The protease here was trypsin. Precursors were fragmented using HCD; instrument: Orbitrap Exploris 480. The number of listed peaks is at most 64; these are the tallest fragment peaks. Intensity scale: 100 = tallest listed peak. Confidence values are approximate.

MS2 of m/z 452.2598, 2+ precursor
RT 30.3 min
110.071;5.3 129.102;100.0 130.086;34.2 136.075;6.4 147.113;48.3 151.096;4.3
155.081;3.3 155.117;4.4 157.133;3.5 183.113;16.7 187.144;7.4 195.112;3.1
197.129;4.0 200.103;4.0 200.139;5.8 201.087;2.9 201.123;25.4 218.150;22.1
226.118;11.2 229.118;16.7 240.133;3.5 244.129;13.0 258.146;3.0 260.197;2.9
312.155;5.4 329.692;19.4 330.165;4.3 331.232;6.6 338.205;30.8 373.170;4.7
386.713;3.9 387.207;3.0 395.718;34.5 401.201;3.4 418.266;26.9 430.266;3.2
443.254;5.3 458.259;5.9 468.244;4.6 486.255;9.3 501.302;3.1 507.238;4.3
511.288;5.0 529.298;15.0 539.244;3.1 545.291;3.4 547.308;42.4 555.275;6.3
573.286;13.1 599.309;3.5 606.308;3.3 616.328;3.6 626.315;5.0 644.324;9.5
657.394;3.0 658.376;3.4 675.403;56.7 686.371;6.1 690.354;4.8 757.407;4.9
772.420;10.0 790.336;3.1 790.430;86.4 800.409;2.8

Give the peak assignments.
147.11: y1 +K, 218.15: y2 +A, 331.23: y3 +L, 418.27: y4 +S, 547.31: y5 +E, 675.40: y6 +K, 338.21: y6++, 790.43: y7 +D, 395.72: y7++, 229.12: b2 +LD, 486.26: b4 +KE, 573.29: b5 +S, 686.37: b6 +L, 757.41: b7 +A, 129.10: y1-H2O, 130.09: y1-NH3, 200.14: y2-H2O, 529.30: y5-H2O, 657.39: y6-H2O, 658.38: y6-NH3, 329.69: y6-NH3++, 772.42: y7-H2O, 386.71: y7-H2O++, 387.21: y7-NH3++, 468.24: b4-H2O, 555.28: b5-H2O, 201.12: a2, 458.26: a4, 545.29: a5, 443.25: parent-H2O++, 240.13: internal KE-H2O, 244.13: internal DK, 258.15: internal KE, 312.16: internal ESL-H2O, 330.17: internal ESL, 373.17: internal DKE, 401.20: internal ESLA

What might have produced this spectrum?
LDKESLAK 99%